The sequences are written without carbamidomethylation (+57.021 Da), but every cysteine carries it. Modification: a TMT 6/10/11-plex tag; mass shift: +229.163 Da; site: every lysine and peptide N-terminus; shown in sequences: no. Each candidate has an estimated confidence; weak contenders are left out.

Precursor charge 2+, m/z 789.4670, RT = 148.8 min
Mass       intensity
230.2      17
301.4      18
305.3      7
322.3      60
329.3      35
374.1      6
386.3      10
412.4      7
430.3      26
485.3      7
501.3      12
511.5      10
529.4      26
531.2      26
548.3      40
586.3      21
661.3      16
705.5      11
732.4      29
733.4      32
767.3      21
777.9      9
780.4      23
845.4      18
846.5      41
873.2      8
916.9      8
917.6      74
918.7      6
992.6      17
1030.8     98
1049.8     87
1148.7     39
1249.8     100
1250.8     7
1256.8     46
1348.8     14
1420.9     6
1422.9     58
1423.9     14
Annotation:
a1	301.4
y2-NH3	305.3
y2	322.3
b1	329.3
b2-H2O	412.4
b2	430.3
a3	501.3
b3-H2O	511.5
b3	529.4
y4-NH3	531.2
y4	548.3
b4	586.3
y5	661.3
a5	705.5
y6	732.4
b5	733.4
precursor-H2O²⁺	780.4
y7	845.4
b6	846.5
b7	917.6
b7+i	918.7
y8	992.6
b8	1030.8
y9	1049.8
y10	1148.7
y11	1249.8
y11+i	1250.8
b10	1256.8
Best match: VTVGFLALPEFR (0.99)
Modifications: only the fixed ones | Chemical formula: C73[13C]4H121N16[15N]O18 | Calculated mass: 1576.9180 Da | Share of listed intensity explained: 84% | Backbone bonds with an ion: 9 of 11 | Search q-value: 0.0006 | Species: Paratrimastix pyriformis

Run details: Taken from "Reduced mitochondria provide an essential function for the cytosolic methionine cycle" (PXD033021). The specimen is from Paratrimastix pyriformis. Recorded for this sample: material: cells; tmt channels: differential centrifugation subcellular fractions (LOPIT). Digested with trypsin. Spectra from Orbitrap Fusion, fragmentation method CID. Fragment masses are of low resolution, good to about 0.5 m/z.